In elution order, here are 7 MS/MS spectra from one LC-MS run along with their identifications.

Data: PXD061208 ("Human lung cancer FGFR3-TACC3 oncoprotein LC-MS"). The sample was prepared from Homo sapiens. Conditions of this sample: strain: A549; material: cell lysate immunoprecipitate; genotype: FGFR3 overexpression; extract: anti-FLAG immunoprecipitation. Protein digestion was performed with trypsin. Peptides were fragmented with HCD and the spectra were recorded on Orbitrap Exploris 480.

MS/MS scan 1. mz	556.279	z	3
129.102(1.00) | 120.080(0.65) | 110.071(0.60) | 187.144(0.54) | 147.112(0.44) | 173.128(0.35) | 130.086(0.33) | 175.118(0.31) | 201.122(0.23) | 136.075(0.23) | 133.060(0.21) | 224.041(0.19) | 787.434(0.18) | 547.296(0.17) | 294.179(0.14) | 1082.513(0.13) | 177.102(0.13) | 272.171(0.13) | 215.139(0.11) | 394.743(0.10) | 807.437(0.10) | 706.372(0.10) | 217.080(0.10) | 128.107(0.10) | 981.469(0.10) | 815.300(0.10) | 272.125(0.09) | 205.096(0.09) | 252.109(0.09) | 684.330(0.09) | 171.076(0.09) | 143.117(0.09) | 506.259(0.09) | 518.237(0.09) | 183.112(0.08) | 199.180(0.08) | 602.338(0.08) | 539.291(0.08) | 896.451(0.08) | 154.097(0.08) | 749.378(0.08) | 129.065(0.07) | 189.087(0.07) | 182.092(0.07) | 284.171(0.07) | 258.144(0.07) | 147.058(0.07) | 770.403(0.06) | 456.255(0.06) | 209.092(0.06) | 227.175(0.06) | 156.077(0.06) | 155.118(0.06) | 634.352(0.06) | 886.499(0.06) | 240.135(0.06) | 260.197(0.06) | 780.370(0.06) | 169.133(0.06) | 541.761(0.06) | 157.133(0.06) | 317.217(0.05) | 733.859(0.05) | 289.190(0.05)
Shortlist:
- VTVGDITC[+71.0371]TGEGTSKK (confidence 90%)
Annotated peaks: 129.102 is y1-H2O+ | 147.112 is y1+ | 173.128 is a2+ | 130.086 is y1-NH3+ | 201.122 is b2+ | 1082.513 is y10+ | 706.372 is y7+ | 981.469 is y9+ | 272.125 is internal VGD | 684.330 is y13++ | 183.112 is b2-H2O+ | 258.144 is internal TVG | 240.135 is internal TVG-H2O | 541.761 is y10++ | 733.859 is y14++

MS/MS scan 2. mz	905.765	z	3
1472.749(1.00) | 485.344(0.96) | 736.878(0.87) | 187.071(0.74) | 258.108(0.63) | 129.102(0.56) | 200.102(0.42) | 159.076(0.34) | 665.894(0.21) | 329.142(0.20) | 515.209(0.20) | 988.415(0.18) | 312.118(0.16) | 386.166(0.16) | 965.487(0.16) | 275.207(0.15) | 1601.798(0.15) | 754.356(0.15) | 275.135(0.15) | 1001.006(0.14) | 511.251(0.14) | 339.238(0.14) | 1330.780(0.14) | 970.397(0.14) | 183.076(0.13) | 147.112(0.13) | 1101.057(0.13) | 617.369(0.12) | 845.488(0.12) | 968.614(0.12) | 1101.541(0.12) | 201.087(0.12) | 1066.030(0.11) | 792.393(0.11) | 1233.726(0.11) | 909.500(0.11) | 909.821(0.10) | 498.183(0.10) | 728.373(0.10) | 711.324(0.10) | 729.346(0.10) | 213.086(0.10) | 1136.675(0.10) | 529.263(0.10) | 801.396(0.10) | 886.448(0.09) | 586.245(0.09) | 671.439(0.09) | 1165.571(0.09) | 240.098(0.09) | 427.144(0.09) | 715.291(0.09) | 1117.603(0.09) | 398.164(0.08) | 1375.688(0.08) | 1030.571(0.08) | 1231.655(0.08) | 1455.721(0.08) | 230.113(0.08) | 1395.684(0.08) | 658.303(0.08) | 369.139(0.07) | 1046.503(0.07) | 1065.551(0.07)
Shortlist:
- DAAQEAEAGTGLEPGSNSGQC[+71.0371]SVPLKK (confidence 90%)
Annotated peaks: 1472.749 is y14+ | 485.344 is y4+ | 736.878 is y14++ | 187.071 is b2+ | 258.108 is b3+ | 129.102 is y1-H2O+ | 200.102 is internal AQ | 159.076 is a2+ | 329.142 is internal AQE | 515.209 is b5+ | 386.166 is b4+ | 965.487 is y19++ | 275.207 is y2+ | 1601.798 is y15+ | 1001.006 is y20++ | 339.238 is internal PLK | 183.076 is internal EA-H2O | 147.112 is y1+ | 845.488 is y7+ | 201.087 is internal EA | 792.393 is y15-H2O++ | 498.183 is b5-NH3+ | 728.373 is y14-NH3++ | 801.396 is y15++ | 886.448 is y17++ | 586.245 is b6+ | 671.439 is y6+ | 1165.571 is y23++ | 240.098 is b3-H2O+ | 715.291 is b7+ | 1117.603 is y10+ | 1375.688 is y13+ | 1030.571 is y9+ | 1231.655 is y11+ | 1455.721 is y14-NH3+ | 230.113 is a3+ | 369.139 is b4-NH3+

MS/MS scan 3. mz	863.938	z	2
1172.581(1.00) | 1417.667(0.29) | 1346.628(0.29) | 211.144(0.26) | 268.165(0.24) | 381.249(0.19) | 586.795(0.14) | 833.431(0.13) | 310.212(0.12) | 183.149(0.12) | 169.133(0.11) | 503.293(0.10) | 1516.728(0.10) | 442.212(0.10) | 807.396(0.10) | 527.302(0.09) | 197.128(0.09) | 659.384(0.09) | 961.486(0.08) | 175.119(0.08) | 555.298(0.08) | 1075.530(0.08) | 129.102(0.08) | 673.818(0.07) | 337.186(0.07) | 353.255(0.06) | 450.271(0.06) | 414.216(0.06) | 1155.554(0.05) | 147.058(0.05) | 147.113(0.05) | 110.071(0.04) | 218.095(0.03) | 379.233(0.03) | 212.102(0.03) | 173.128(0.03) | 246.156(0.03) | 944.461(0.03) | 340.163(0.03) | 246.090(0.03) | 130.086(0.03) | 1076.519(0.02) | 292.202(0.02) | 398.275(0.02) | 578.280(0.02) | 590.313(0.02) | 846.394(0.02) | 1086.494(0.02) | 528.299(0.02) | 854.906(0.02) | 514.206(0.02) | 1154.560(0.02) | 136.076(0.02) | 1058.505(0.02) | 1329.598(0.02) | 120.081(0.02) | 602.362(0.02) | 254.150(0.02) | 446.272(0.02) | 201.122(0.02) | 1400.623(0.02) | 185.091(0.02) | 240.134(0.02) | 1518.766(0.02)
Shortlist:
- LPVAC[+71.0371]PNQC[+71.0371]GVGTVAR (confidence 90%)
Annotated peaks: 1172.581 is y11+ | 1417.667 is y13+ | 1346.628 is y12+ | 211.144 is b2+ | 268.165 is internal PVA | 381.249 is b4+ | 586.795 is y11++ | 833.431 is y8+ | 310.212 is b3+ | 183.149 is a2+ | 169.133 is internal PV-CO | 503.293 is y5+ | 1516.728 is y14+ | 442.212 is internal PVAC[+71.0371] | 807.396 is y15++ | 527.302 is a5+ | 197.128 is internal PV | 659.384 is y7+ | 961.486 is y9+ | 175.119 is y1+ | 555.298 is b5+ | 1075.530 is y10+ | 673.818 is y12++ | 353.255 is a4+ | 1155.554 is y11-NH3+ | 218.095 is internal AC[+71.0371]-CO | 212.102 is internal PN | 173.128 is internal TV-CO | 246.156 is y2+ | 944.461 is y9-NH3+ | 340.163 is internal PNQ | 246.090 is internal AC[+71.0371] | 292.202 is b3-H2O+ | 578.280 is y11-NH3++ | 514.206 is internal C[+71.0371]PNQ | 1058.505 is y10-NH3+ | 1329.598 is y12-NH3+ | 602.362 is y6+ | 446.272 is y4+ | 201.122 is internal TV

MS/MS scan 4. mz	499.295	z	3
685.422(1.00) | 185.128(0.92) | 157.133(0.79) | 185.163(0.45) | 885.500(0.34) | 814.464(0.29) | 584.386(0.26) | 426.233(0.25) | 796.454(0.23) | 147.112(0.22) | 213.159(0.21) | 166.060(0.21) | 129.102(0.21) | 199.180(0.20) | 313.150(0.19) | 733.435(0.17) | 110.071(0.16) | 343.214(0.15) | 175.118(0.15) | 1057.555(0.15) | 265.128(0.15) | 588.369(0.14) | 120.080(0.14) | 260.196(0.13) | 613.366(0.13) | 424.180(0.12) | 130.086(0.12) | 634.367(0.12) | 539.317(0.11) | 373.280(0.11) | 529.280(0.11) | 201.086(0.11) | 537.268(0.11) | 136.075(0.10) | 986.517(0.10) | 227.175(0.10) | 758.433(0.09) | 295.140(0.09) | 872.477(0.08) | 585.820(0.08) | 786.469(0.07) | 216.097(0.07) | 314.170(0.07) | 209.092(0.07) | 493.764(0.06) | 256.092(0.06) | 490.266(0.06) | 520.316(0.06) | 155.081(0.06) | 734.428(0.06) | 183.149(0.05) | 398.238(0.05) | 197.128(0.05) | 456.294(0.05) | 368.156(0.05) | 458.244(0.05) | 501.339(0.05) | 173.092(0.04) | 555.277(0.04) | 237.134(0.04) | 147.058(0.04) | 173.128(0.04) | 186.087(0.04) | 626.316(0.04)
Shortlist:
- LVILANNC[+71.0371]PALRK (confidence 90%)
Annotated peaks: 185.163 is a2+ | 584.386 is y5+ | 147.112 is y1+ | 213.159 is b2+ | 129.102 is y1-H2O+ | 1057.555 is y9+ | 130.086 is y1-NH3+ | 529.280 is y9++ | 986.517 is y8+ | 758.433 is y6+ | 872.477 is y7+ | 585.820 is y10++ | 493.764 is y8++
Further peaks fit a co-eluting peptide: LAEPSQLLK [z=2] - 185.128 is b2+ | 260.196 is y2+ | 314.170 is b3+ | 373.280 is y3+ | 501.339 is y4+ | 588.369 is y5+ | 626.316 is b6+ | 685.422 is y6+ | 814.464 is y7+ | 885.500 is y8+

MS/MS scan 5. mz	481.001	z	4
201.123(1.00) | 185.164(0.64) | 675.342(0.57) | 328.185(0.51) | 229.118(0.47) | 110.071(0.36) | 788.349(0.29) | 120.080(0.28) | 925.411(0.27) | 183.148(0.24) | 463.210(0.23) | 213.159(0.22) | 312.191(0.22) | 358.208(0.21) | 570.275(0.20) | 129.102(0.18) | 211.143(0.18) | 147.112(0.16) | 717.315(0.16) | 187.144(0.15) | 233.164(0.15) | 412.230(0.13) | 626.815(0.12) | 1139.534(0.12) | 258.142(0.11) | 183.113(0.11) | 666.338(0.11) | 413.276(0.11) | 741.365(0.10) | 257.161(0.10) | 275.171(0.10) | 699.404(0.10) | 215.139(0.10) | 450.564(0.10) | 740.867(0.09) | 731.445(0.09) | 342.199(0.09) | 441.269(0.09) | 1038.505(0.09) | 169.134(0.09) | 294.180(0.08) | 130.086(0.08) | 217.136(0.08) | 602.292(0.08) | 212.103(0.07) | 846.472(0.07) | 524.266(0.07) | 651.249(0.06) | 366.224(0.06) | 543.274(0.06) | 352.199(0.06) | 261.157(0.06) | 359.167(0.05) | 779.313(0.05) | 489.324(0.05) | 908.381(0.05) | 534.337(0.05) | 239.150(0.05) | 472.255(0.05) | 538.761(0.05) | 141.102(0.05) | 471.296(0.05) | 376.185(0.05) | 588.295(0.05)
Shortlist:
- VLDIMPLTLHAC[+71.0371]MHQK (confidence 90%)
Annotated peaks: 201.123 is internal LD-CO | 185.164 is a2+ | 675.342 is y11++ | 328.185 is b3+ | 229.118 is internal LD | 110.071 is Imm-H | 788.349 is y6+ | 925.411 is y7+ | 183.148 is internal PL-CO | 463.210 is y7++ | 213.159 is b2+ | 312.191 is internal PLT | 570.275 is y9++ | 129.102 is y1-H2O+ | 211.143 is internal PL | 147.112 is y1+ | 717.315 is y5+ | 187.144 is internal LT-CO | 412.230 is y3+ | 626.815 is y10++ | 1139.534 is y9+ | 258.142 is y2-NH3+ | 666.338 is y11-H2O++ | 413.276 is a4+ | 741.365 is y12++ isotope | 257.161 is y2-H2O+ | 275.171 is y2+ | 215.139 is internal LT | 450.564 is y11+++ | 740.867 is y12++ | 342.199 is internal LDI | 441.269 is b4+ | 1038.505 is y8+ | 294.180 is internal PLT-H2O | 130.086 is y1-NH3+ | 543.274 is y4+ | 352.199 is internal TLH | 359.167 is y5++ | 908.381 is y7-NH3+

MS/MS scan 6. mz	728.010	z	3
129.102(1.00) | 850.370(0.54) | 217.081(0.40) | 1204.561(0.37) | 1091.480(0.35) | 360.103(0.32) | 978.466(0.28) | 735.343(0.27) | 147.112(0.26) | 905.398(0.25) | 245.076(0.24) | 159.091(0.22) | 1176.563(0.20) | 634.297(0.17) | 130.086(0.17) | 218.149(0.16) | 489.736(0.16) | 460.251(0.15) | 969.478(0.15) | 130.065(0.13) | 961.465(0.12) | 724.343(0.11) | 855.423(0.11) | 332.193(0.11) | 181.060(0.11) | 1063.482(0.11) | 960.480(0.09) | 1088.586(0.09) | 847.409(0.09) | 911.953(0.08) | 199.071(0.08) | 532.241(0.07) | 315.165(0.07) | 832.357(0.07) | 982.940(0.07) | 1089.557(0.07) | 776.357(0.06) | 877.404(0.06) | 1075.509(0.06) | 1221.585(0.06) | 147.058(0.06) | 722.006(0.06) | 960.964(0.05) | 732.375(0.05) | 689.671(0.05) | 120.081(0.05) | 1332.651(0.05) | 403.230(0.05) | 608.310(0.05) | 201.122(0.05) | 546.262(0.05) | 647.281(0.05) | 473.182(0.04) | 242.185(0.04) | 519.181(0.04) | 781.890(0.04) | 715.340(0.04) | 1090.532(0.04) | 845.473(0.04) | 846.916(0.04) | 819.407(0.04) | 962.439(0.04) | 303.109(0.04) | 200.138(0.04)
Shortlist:
- DEDLFREWLKDTC[+71.0371]GANAK (confidence 90%)
Annotated peaks: 129.102 is y1-H2O+ | 850.370 is y8+ | 217.081 is a2+ | 1204.561 is b9+ | 1091.480 is b8+ | 360.103 is b3+ | 978.466 is y9+ | 735.343 is y7+ | 147.112 is y1+ | 905.398 is b7+ | 245.076 is b2+ | 159.091 is Imm-W | 1176.563 is a9+ | 634.297 is y6+ | 130.086 is y1-NH3+ | 218.149 is y2+ | 489.736 is y9++ | 460.251 is y5+ | 969.478 is y16++ | 961.465 is y16-NH3++ isotope | 724.343 is b11++ | 855.423 is y14++ | 332.193 is y3+ | 1063.482 is a8+ | 960.480 is y16-H2O++ | 315.165 is y3-NH3+ | 832.357 is y8-H2O+ | 982.940 is b16++ | 776.357 is b6+ | 877.404 is a7+ | 722.006 is precursor-H2O+++ | 960.964 is y16-NH3++ | 689.671 is y17+++ | 120.081 is Imm-F | 1332.651 is b10+ | 403.230 is y4+ | 608.310 is y15+++ | 201.122 is y2-NH3+ | 473.182 is b4+ | 242.185 is internal LK | 781.890 is y13++ | 715.340 is b11-H2O++ | 846.916 is y14-NH3++ | 303.109 is internal C[+71.0371]GA | 200.138 is y2-H2O+

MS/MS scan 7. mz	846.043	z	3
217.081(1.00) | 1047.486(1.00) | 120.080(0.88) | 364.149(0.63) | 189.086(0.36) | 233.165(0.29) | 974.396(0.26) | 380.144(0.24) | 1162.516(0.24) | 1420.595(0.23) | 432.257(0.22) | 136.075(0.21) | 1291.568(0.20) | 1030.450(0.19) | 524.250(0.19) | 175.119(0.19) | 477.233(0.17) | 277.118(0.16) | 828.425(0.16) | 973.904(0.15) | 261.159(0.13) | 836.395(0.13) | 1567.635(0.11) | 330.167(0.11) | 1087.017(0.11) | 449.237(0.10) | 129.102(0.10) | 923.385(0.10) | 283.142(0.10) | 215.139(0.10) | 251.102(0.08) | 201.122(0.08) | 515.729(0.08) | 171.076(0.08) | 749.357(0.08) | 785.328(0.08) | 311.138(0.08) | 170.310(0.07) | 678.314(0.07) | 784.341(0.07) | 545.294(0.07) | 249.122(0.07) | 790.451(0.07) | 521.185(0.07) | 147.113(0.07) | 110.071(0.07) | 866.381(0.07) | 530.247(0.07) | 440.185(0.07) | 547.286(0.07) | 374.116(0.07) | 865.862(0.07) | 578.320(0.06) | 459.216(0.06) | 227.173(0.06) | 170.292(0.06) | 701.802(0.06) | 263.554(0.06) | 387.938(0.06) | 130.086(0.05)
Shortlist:
- SEFLLTDYFEEDPNSAMDKER (confidence 99%)
Mods: none | Monoisotopic mass: 2535.1111 Da | Bonds covered: 17 of 20
Annotated peaks: 217.081 is b2+ | 1047.486 is y9+ | 120.080 is Imm-F | 364.149 is b3+ | 189.086 is a2+ | 233.165 is internal FL-CO | 380.144 is internal TDY | 1162.516 is y10+ | 1420.595 is y12+ | 432.257 is y3+ | 136.075 is Imm-Y | 1291.568 is y11+ | 1030.450 is y17++ | 524.250 is y9++ | 175.119 is y1+ | 477.233 is b4+ | 277.118 is internal EF | 973.904 is y16++ | 261.159 is internal FL | 836.395 is y7+ | 330.167 is internal LTD | 449.237 is a4+ | 923.385 is y15++ | 283.142 is internal YF-CO | 215.139 is internal LT | 515.729 is y9-NH3++ | 749.357 is y6+ | 311.138 is internal YF | 678.314 is y5+ | 784.341 is y13++ | 249.122 is internal EF-CO | 521.185 is internal FEED | 530.247 is y4-NH3+ | 547.286 is y4+ | 374.116 is internal EED | 865.862 is y14++ | 459.216 is b4-H2O+ | 227.173 is internal LL | 701.802 is y12-H2O++